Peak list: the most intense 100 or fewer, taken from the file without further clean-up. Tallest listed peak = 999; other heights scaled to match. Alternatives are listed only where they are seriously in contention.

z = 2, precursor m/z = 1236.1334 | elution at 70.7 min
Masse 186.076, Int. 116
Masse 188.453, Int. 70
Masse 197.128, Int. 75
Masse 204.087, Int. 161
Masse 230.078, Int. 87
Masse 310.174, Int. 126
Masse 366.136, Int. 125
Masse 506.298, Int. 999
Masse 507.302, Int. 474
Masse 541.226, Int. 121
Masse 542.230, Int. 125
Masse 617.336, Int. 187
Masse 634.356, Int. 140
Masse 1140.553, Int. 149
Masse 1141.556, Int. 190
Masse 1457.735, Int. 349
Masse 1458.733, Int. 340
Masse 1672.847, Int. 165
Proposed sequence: KYLTQVDILPQDEEYFKDAR - tentative
Measured neutral mass: 2470.252 Da
Annotated peaks: b4+ (506.298); b4+ M+1 (507.302); b5-NH3+ (617.336); b5+ (634.356); b19-NH3++ (1140.553); b14+ (1672.847)

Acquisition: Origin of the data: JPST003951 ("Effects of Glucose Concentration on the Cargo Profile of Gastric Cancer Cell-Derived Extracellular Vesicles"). Derived from Mus musculus. The peptides come from proteins digested with trypsin. Instrument of acquisition: Q Exactive.